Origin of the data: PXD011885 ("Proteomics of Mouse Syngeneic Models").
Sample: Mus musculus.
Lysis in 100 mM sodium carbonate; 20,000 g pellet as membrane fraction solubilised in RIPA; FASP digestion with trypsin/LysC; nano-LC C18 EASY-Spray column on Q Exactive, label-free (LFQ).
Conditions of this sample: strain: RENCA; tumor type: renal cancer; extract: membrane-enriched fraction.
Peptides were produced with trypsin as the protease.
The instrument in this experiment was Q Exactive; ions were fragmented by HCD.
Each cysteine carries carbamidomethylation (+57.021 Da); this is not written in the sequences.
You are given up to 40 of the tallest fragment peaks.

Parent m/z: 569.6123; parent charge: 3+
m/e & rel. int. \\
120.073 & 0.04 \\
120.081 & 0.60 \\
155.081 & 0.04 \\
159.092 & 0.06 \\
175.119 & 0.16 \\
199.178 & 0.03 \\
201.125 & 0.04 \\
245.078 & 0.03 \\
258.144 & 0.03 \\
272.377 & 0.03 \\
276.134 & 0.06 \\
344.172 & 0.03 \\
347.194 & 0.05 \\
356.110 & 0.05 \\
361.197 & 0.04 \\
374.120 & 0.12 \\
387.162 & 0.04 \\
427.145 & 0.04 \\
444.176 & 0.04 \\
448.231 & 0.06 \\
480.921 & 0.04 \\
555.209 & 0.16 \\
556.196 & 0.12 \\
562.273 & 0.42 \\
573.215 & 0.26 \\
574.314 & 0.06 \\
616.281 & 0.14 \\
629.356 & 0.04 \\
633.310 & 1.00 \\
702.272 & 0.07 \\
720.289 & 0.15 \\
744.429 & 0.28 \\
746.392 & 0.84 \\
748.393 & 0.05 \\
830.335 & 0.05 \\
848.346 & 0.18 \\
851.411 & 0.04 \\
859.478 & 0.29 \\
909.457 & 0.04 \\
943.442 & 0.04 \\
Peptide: QADEEFQILANSWR 0.99
Chemical formula: C75H111N21O25
Calculated mass: 1705.8060 Da
Precursor mass error: +5.3 ppm
Intensity explained: 85%
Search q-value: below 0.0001
Protein: Dolichyl-diphosphooligosaccharide--protein glycosyltransferase subunit MAGT1 (Magt1, Q9CQY5)
Location: 92-105
Neutral mass: 1705.815 Da
Order not shown by the fragments: Q1-E4
Fragment assignments: y5 633.310, y6 746.392, imm(F) 120.081, y4 562.273, y7 859.478, b5 573.215, b7 848.346, b5-H2O 555.209, y1 175.119, b6 720.289, y5-NH3 616.281, internal DEE 374.120, b5-NH3 556.196, b6-H2O 702.272, y3 448.231, internal FQ 276.134, imm(W) 159.092, b7-H2O 830.335, internal DEE-H2O 356.110, b4-NH3 427.145, y2 361.197, b4 444.176, internal DE 245.078, y2-NH3 344.172